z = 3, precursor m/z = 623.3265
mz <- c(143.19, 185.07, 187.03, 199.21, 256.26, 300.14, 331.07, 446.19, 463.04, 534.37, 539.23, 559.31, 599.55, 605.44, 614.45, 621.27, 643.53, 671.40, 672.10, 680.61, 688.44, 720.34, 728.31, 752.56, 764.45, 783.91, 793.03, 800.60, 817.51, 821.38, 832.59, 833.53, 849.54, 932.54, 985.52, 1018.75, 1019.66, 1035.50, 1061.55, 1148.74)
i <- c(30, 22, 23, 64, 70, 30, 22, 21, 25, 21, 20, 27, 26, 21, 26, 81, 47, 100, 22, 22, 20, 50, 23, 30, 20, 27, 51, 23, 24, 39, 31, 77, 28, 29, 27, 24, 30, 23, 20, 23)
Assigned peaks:
y(5): 534.37
y(6) +S: 621.27
y(7) +V: 720.34
y(8) +I: 833.53
y(9) +V: 932.54
y(10) +E: 1061.55
y(12)^2+ +SH: 643.53
y(14)^2+ +GL: 728.31
y(15)^2+ +E: 793.03
y(16)^2+ +I: 849.54
b(9): 1035.50
b(10) +I: 1148.74
y(4)-NH3: 446.19
y(15)-H2O^2+: 783.91
a(1): 143.19
a(2): 256.26
Top hit: [Carbamidomethyl]-LIEGLSHEVIVSAAC[Carbamidomethyl]GR
Match confidence: medium
Neutral mass: 1866.958 Da

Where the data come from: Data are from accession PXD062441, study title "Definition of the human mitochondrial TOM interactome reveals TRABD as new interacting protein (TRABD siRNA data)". The sample is from Homo sapiens. Sample details: strain: HEK293 Flp-In T-REx; material: whole cell lysate; medium: SILAC DMEM high glucose with 10% dialyzed FBS; time: 72 h after siRNA transfection; silac mix: TRABD siRNA versus non-targeting siRNA. Enzyme: trypsin. Instrument used: Orbitrap Ascend. Fragmentation used: HCD. Low-resolution MS/MS; allow 0.5 m/z on fragment masses.